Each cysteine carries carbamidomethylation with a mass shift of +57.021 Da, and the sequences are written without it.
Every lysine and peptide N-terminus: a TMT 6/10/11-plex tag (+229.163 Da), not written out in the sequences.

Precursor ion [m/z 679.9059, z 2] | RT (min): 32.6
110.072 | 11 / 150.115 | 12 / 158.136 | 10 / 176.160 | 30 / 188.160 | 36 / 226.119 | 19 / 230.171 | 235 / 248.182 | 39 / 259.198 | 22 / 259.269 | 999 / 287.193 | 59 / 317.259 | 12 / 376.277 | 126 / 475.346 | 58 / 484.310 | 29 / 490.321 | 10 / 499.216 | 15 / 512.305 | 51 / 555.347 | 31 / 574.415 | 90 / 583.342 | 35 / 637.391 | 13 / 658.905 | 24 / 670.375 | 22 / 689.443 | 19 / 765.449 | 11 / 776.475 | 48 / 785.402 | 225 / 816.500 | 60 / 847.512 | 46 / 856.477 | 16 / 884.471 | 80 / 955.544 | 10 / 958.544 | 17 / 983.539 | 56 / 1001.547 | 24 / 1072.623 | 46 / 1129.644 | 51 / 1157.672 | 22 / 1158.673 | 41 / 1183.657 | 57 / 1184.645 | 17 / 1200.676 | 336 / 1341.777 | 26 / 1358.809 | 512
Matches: {"GPQASN(+0.98)VVK": "99%"}
Formula: C54[13C]8H105N13[15N]2O18
Mass error: +0.1 ppm
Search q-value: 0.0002
Species: Bacillus subtilis
Precursor neutral mass: 1357.797 Da
Order taken from the database: P2-Q3
Fragment assignments: 230.171 = intact tag, 259.198 = a1+, 287.193 = b1+, 376.277 = y1+, 475.346 = y2+, 484.310 = a3+, 499.216 = internal PQASN(+0.98), 512.305 = b3+, 555.347 = a4+, 574.415 = y3+, 583.342 = b4+, 670.375 = b5+, 689.443 = y4+, 776.475 = y5+, 785.402 = b6+, 847.512 = y6+, 856.477 = a7+, 884.471 = b7+, 955.544 = a8+, 958.544 = y7-NH3+, 983.539 = b8+, 1072.623 = y8+, 1358.809 = parent+

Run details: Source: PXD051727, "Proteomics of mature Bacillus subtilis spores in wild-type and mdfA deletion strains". Taxonomy: Bacillus subtilis PY79. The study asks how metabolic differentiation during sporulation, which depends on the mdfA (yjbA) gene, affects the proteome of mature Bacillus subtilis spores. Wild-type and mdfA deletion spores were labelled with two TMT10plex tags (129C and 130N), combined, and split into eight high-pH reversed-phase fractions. Conditions of this sample: strain: PY79; material: mature spores; extract: high pH reversed-phase peptide fraction; fraction: 4. Cleaved with trypsin. Note that the instrument was Orbitrap Fusion.